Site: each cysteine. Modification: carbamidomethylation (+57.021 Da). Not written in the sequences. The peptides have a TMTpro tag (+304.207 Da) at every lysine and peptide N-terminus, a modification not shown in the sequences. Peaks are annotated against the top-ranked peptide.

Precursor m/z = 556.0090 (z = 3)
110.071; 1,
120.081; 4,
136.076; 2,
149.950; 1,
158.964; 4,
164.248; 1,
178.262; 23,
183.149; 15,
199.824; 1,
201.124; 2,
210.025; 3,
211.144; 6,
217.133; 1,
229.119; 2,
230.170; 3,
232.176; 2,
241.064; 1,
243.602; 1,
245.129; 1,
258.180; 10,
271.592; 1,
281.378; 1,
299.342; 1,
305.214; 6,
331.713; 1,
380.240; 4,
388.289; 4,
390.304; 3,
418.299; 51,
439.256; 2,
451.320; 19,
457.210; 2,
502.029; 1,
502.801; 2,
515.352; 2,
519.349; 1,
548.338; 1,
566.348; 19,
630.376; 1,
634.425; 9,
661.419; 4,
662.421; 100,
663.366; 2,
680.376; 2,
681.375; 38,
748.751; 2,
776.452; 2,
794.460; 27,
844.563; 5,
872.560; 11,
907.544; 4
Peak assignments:
120.081 imm F
183.149 int PI-28
201.124 int ID-28
211.144 int PI
217.133 int PF-28
229.119 int ID
245.129 int PF
305.214 cleaved tag
390.304 a1
418.299 b1
439.256 int PIID
451.320 y1
502.801 y6^2
515.352 b2
548.338 y2-18
566.348 y2
634.425 a3
662.421 b3
663.366 y3-18
681.375 y3
776.452 y4-18
794.460 y4
844.563 a5
872.560 b5
907.544 y5
Ranking:
- LPFPIIDDK, probability 0.99
Molecular formula: C67[13C]14H130N12[15N]4O20; Error: +3.2 ppm; Explained intensity: 81%; Bond coverage: 8 of 8; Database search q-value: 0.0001; Order taken from the database: none

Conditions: The sample is from Mus musculus. Sample conditions: material: heart. Proteins were cut into peptides with trypsin. The mass spectrometer used was Orbitrap Fusion Lumos, with HCD as the fragmentation method.